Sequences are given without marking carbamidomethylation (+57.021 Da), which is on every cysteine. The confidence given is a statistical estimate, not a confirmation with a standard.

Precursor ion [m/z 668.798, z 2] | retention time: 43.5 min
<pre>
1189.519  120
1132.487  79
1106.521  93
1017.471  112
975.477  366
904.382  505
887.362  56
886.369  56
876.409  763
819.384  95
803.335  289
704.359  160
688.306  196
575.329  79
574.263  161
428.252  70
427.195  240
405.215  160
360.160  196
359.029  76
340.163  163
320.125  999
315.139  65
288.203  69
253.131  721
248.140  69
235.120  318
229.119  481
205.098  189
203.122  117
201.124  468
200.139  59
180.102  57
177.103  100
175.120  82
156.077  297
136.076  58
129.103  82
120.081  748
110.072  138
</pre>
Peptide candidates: {"FGDLTDNFSSPH": 0.99}
Calculated mass: 1335.5731 Da
Explained intensity: 70%
Bonds covered: 11 of 11
Organism: Homo sapiens
Residues the ladder does not order: none
Annotated peaks:
- 156.077: y1
- 253.131: y2
- 340.163: y3
- 427.195: y4
- 574.263: y5
- 688.306: y6
- 803.335: y7
- 904.382: y8
- 1017.471: y9
- 1132.487: y10
- 1189.519: y11
- 205.098: b2
- 320.125: b3
- 235.120: y2-18
- 886.369: y8-18
- 887.362: y8-17
- 177.103: a2
- 201.124: int(DL-28)
- 229.119: int(DL)
- 110.072: Imm-H
- 120.081: Imm-F

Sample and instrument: The sample derives from Homo sapiens. Dissociation method: HCD.